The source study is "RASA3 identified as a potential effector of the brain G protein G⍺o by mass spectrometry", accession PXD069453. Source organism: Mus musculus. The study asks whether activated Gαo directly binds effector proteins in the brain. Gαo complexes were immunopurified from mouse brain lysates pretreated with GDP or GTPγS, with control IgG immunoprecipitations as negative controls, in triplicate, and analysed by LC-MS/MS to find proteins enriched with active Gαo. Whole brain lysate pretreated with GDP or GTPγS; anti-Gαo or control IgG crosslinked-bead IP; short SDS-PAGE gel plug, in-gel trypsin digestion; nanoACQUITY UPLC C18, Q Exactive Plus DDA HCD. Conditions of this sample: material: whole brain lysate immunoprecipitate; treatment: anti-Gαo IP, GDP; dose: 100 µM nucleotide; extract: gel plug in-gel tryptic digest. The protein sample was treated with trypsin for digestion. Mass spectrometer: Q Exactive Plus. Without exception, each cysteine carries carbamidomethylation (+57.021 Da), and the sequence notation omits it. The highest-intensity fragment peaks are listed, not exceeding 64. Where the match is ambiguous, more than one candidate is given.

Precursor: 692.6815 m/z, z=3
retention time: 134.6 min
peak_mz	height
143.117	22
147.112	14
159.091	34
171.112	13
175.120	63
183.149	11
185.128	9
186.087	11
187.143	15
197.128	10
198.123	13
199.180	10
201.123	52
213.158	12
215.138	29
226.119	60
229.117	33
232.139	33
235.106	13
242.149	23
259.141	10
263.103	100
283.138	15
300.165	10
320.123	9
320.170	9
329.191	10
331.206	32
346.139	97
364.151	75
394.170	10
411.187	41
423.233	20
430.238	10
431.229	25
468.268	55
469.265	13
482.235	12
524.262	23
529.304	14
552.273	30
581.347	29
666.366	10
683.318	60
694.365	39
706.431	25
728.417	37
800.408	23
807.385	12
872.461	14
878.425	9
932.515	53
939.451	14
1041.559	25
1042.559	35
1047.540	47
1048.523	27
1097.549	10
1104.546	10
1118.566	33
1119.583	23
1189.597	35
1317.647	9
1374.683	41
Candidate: FDTLPQGQAADGFFLHVGR
Probability correct: 99%
Modified residues: none; Formula: C95H138N26O27; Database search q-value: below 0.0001; Protein match: Calmodulin-regulated spectrin-associated protein 1 (Camsap1, A2AHC3); Location: 686-704; Order not shown by the fragments: F1-D2, P5-Q6, G12-F13
Identified fragments:
175.12	y1+
186.09	int. QG
187.14	int. TL-CO
197.13	int. TL-H2O
215.14	int. TL
226.12	y4-NH3++
232.14	y2+
235.11	a2+
263.10	b2+
283.14	int. PQG
320.12	int. DGF
331.21	y3+
346.14	b3-H2O+
364.15	b3+
468.27	y4+
482.24	int. PQGQA
524.26	y9++
581.35	y5+
728.42	y6+
800.41	y15++
932.52	y8+
1047.54	y9+
1118.57	y10+
1189.60	y11+
1317.65	y12+
1374.68	y13+
Likely interfering peptide: DLIGIDNLVTPGR (2+, m/z 691.89): b2+ 229.12, y3+ 329.19, y4+ 430.24, y5+ 529.30, y10+ 1041.56